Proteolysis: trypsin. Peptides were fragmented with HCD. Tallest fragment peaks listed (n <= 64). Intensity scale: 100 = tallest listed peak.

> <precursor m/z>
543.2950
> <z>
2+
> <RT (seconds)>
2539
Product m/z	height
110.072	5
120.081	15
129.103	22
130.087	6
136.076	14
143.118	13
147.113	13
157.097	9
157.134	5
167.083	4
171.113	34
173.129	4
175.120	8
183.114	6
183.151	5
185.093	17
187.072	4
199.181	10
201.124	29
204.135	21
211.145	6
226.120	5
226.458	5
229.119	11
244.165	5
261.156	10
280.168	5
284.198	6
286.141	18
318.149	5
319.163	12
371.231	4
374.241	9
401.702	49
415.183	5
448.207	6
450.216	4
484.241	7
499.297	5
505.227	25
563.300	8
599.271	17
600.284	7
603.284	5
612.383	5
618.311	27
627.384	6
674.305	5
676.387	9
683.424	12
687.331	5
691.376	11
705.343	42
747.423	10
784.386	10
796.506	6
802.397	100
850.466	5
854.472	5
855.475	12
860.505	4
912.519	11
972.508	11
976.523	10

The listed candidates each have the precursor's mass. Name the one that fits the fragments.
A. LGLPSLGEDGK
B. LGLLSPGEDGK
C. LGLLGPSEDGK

Choice A, LGLPSLGEDGK. b and y ions matched: 12 for A, 10 for B and 9 for C.

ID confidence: firm
Peak annotations:
129.10,y1-H2O
130.09,y1-NH3
143.12,a2
147.11,y1
157.10,int. PS-CO
167.08,int. PS-H2O
171.11,b2
173.13,int. SL-CO
183.11,int. SL-H2O
183.15,int. LP-CO
185.09,int. PS
187.07,int. GE
201.12,int. SL
204.14,y2
211.15,int. LP
284.20,b3
319.16,y3
401.70,y8 2+
415.18,int. LGED
448.21,y4
484.24,int. PSLGE
505.23,y5
599.27,int. PSLGED
618.31,y6
687.33,y7-H2O
705.34,y7
784.39,y8-H2O
802.40,y8
972.51,y10